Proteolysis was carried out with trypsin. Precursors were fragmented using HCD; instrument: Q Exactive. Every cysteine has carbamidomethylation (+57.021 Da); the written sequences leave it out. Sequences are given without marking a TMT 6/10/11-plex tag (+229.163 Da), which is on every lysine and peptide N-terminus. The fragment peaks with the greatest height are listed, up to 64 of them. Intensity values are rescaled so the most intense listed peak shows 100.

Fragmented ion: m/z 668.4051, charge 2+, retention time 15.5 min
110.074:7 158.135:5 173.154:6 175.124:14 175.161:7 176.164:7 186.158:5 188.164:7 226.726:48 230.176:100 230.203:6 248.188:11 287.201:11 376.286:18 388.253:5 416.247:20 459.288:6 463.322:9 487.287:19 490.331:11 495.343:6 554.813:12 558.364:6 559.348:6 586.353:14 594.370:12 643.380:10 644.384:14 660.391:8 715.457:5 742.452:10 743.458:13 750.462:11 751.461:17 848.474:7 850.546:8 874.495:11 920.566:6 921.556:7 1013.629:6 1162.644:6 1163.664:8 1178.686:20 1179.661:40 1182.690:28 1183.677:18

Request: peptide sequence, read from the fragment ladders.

The precursor, m/z 668.4051 with charge state 2+, has neutral mass 1334.796 Da.

y series, C-terminal end first, starting from the mass of water plus a proton (19.018):
y1 376.286: +357.268 = K(+229.16)
y2 463.322: +87.036 = S
y3 594.370: +131.048 = M
y ion 750.462: +156.092 = perhaps R, or G + V (order unknown)
y ion 920.566: +170.104 = perhaps A + V, or G + L/I (order unknown)
From the final y ion to the full peptide (MH+): 415.24 = perhaps W, or A + D, or E + G, after taking off the terminal +229.16 (order unknown)

b ladder, starting at 1.007 for a proton, read from the N-terminus:
b1 287.201: +286.194 = G with the terminal +229.16
b2 416.247: +129.046 = E
b3 487.287: +71.040 = A
b4 586.353: +99.066 = V
b5 643.380: +57.027 = G
b6 742.452: +99.072 = V
Delta mass, final b ion to full peptide (MH+ minus water): 575.34 = a gap, left open

With a calculated mass of 1334.763 Da, GEAVGVMSK is the matched peptide.

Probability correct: 99%
Interpreted peaks: y1 (376.286), y2 (463.322), y3 (594.370), y5 (750.462), y7 (920.566), b1 (287.201), b2 (416.247), b3 (487.287), b4 (586.353), b5 (643.380), b6 (742.452), a2 (388.253), a3 (459.288), a4 (558.364), cleaved tag (230.176), y7 isotope (921.556)